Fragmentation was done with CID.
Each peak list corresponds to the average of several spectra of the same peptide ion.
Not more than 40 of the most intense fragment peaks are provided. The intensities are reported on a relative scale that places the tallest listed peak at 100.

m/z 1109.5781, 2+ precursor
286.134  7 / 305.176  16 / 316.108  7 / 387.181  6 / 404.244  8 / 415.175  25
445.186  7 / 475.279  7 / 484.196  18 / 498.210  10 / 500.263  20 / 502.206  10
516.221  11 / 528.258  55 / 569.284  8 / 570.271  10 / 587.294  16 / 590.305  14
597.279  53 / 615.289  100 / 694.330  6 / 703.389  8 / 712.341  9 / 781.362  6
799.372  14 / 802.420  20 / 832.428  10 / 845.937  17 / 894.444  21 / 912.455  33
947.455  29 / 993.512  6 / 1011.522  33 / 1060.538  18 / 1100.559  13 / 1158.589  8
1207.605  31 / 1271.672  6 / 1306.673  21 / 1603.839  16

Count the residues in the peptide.
Peptide length = 21 residues.

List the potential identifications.
VADELSPSIVFIDEIDAVGTK
Probability: 0.99

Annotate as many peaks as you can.
305.176 [y3]; 404.244 [y4]; 475.279 [y5]; 590.305 [y6]; 703.389 [y7]; 832.428 [y8]; 947.455 [y9]; 1060.538 [y10]; 1207.605 [y11]; 1306.673 [y12]; 1603.839 [y15]; 802.420 [y15++]; 845.937 [y16++]; 286.134 [b3]; 415.175 [b4]; 528.258 [b5]; 615.289 [b6]; 712.341 [b7]; 799.372 [b8]; 912.455 [b9]; 1011.522 [b10]; 1158.589 [b11]; 1271.672 [b12]; 597.279 [b6-H2O]; 694.330 [b7-H2O]; 781.362 [b8-H2O]; 894.444 [b9-H2O]; 993.512 [b10-H2O]; 387.181 [a4]; 500.263 [a5]; 587.294 [a6]; 1100.559 [precursor-H2O++]; 316.108 [internal ADE]; 445.186 [internal DELS]

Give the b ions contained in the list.
b3, b4, b5, b6, b7, b8, b9, b10, b11 and b12.